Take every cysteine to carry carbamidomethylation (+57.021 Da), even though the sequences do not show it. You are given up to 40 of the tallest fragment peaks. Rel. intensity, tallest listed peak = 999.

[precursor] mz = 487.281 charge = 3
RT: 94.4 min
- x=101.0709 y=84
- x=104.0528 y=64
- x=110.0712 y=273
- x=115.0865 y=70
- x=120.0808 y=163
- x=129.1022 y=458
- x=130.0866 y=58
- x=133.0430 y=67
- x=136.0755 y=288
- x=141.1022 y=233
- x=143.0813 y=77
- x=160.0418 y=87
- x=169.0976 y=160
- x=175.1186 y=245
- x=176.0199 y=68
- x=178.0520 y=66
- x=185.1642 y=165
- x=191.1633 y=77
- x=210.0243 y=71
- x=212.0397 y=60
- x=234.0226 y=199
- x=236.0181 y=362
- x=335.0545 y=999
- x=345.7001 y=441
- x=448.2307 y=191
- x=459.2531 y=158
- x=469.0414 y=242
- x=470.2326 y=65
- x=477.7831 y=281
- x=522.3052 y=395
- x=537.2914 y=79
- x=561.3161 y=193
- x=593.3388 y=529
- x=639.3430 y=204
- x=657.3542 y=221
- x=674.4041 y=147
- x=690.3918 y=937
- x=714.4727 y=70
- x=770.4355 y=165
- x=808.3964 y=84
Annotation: 175.12 = y1, 522.31 = y4, 593.34 = y5, 690.39 = y6, 345.70 = y6++, 459.25 = b5, 657.35 = b7, 770.44 = b8, 639.34 = b7-H2O, 561.32 = b12-NH3++, 141.10 = int AP-CO, 169.10 = int AP, 120.08 = immonium F
Interpretation: STAKAPTLPASIFR (90%)
Modified residues: none | Intensity explained: 46% | Backbone bonds with an ion: 6 of 13 | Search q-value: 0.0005 | Protein's organism: Pseudomonas aeruginosa | Stretches of unproven order: S1-A5, P6-T7, S11-F13

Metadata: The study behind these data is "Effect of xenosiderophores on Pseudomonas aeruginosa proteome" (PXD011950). Species: Pseudomonas aeruginosa PAO1. Recorded for this sample: strain: PAO1; material: cell lysate; medium: iron-starvation medium. Digest: trypsin. Measured on Q Exactive.